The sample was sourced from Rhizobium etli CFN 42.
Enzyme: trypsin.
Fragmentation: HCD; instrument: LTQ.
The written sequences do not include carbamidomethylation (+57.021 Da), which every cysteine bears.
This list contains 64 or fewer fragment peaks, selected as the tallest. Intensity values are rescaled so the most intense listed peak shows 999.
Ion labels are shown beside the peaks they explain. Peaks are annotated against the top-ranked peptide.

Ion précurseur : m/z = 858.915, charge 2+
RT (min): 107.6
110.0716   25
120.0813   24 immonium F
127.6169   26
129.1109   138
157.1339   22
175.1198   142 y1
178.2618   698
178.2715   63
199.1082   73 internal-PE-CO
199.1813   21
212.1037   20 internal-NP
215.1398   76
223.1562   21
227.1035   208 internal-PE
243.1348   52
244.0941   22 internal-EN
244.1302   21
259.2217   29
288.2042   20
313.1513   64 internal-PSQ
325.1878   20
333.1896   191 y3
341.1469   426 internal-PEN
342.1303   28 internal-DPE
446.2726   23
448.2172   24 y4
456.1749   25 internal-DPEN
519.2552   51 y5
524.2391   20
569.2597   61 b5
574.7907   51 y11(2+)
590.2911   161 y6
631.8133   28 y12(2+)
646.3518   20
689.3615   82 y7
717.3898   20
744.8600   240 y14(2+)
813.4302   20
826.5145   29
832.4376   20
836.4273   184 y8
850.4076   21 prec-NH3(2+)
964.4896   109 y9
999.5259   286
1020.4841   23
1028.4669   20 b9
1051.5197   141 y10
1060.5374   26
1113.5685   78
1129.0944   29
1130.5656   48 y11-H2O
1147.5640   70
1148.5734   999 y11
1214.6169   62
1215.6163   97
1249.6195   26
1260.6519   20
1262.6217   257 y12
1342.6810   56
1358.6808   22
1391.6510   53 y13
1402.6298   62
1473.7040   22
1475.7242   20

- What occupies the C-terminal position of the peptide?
  R (arginine).

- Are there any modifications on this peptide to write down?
  The answer is yes: deamidation on N13.

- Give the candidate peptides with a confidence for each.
    LDPENPSQFVAAN(+0.98)GTR: firm, 99%

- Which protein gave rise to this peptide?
  Probable sugar ABC transporter, ATP-binding protein (RHE_PF00090, Q2JZK3), residues 246 to 261.

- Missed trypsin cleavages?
  None present.